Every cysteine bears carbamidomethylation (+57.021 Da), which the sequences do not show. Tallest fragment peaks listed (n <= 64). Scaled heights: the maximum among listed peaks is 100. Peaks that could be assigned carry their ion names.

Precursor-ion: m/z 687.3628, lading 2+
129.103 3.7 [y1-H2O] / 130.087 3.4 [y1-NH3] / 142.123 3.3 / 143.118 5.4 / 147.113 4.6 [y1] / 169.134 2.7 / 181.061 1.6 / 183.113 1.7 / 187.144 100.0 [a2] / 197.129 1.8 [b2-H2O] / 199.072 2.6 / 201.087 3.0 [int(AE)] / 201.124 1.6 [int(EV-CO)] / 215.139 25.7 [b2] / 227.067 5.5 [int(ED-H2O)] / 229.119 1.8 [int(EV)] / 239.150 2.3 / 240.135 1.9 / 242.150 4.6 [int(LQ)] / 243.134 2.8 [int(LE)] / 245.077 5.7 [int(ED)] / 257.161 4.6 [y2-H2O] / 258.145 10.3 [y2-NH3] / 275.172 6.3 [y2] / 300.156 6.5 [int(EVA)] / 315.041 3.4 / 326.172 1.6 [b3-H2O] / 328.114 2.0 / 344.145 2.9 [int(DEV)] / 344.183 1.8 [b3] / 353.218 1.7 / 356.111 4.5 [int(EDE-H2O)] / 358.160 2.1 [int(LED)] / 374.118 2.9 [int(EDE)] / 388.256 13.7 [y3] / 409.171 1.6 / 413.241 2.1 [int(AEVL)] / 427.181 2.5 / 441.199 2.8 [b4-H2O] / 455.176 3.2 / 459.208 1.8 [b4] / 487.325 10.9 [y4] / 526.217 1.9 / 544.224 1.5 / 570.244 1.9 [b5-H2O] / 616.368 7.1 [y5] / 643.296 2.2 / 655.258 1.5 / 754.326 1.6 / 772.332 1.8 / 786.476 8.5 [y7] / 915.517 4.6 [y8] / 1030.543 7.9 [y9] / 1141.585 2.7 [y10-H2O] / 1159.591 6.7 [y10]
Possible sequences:
  TLEDEVAEVLQK	99%
Molecular formula: C59H100N14O23
Theoretical neutral mass: 1372.7086 Da
Share of listed intensity explained: 86%
Bonds covered: 9 of 11
Protein match: Secretogranin-3 (SCG3, Q8WXD2)
Protein's organism: Homo sapiens
Residues whose order the peaks leave open: T1-L2, V6-A7

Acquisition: Sample species: Homo sapiens. Fragmentation mode: HCD.